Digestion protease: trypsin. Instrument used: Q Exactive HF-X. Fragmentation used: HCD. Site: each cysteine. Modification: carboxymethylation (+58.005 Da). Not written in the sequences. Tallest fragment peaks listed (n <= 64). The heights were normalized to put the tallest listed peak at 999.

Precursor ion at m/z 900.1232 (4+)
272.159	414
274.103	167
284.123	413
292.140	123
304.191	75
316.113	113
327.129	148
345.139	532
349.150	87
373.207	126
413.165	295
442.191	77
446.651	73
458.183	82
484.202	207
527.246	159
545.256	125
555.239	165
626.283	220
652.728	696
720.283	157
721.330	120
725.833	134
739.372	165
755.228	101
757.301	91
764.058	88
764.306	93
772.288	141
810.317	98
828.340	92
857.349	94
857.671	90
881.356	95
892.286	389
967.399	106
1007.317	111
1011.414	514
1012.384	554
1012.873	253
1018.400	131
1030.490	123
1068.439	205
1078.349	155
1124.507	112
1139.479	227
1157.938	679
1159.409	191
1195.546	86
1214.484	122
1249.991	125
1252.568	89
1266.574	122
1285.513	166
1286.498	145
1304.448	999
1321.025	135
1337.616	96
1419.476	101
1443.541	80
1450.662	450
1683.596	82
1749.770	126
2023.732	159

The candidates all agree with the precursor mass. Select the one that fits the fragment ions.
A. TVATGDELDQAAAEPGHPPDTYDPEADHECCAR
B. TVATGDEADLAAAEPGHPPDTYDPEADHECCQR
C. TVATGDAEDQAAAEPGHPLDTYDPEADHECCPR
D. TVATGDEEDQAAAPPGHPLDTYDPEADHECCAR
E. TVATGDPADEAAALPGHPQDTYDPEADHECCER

Best fit: E

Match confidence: 0.99
Annotation: [(755.228, "y5"), (892.286, "y6 +H"), (446.651, "y6^2+"), (1007.317, "y7 +D"), (1078.349, "y8 +A"), (1304.448, "y10 +PE"), (652.728, "y10^2+"), (1419.476, "y11 +D"), (1683.596, "y13 +TY"), (2023.732, "y16 +PQD"), (1012.384, "y16^2+"), (1157.938, "y19^2+ +PGH"), (772.288, "y19^3+"), (1214.484, "y20^2+ +L"), (1249.991, "y21^2+ +A"), (1285.513, "y22^2+ +A"), (857.349, "y22^3+"), (1321.025, "y23^2+ +A"), (1018.400, "y27^3+"), (272.159, "b3 +TVA"), (373.207, "b4 +T"), (545.256, "b6 +GD"), (527.246, "b6-18"), (274.103, "internal TGD"), (284.123, "internal DPA"), (292.140, "internal PGH"), (316.113, "internal ADE"), (327.129, "internal QDT-18"), (345.139, "internal QDT"), (413.165, "internal PADE"), (442.191, "internal PQDT"), (484.202, "internal PADEA"), (555.239, "internal PADEAA"), (720.283, "internal PQDTYD")]